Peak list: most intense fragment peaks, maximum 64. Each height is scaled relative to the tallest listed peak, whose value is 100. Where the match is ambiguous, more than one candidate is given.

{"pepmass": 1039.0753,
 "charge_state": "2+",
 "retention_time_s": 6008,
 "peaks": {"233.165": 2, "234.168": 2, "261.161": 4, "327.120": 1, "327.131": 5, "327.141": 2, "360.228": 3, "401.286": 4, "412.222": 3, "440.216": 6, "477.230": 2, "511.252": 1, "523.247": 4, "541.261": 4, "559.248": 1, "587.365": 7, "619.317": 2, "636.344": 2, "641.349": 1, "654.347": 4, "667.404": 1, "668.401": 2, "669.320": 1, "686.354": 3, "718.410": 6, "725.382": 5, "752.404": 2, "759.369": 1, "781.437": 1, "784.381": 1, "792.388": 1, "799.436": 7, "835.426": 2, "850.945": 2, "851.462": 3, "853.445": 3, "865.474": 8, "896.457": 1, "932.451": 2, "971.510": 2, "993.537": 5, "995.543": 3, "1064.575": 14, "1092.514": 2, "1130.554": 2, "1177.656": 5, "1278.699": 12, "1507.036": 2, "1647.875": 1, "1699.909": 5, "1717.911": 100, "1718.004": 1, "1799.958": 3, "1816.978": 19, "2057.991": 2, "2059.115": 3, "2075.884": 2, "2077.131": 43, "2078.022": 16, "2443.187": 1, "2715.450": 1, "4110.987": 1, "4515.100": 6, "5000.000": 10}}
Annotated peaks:
mz,ion
1717.911,y14
2077.131,precursor
1816.978,y15
1064.575,y8
1278.699,y10
865.474,y6
799.436,b7
587.365,y4
718.410,y5
440.216,internal PNDI
993.537,y7
327.131,internal PND
1177.656,y9
1699.909,y14-H2O
261.161,b2
541.261,internal PNDIT
401.286,y3
654.347,internal PNDITI
1799.958,y15-NH3
360.228,b3
686.354,b6
995.543,b9-H2O
850.945,y14-NH3++
233.165,a2
669.320,b6-NH3
781.437,b7-H2O
Call: FLVPNDITIAQFMWIIR
Assignment confidence: confident, 99%
PTMs: none
Chemical formula: C100H153N23O23S
Calculated mass: 2076.1230 Da
Mass error: +6.3 ppm
Explained intensity: 74%
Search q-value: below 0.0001
Measured neutral mass: 2076.136 Da
Stretches of unproven order: F1-L2, P4-D6, I15-R17

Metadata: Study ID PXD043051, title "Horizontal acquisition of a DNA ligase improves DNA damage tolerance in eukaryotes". Sampled organism(s): Adineta vaga. Experimental condition: material: whole animal soluble protein extract. The peptides come from proteins digested with trypsin. The measurements were made on timsTOF Pro.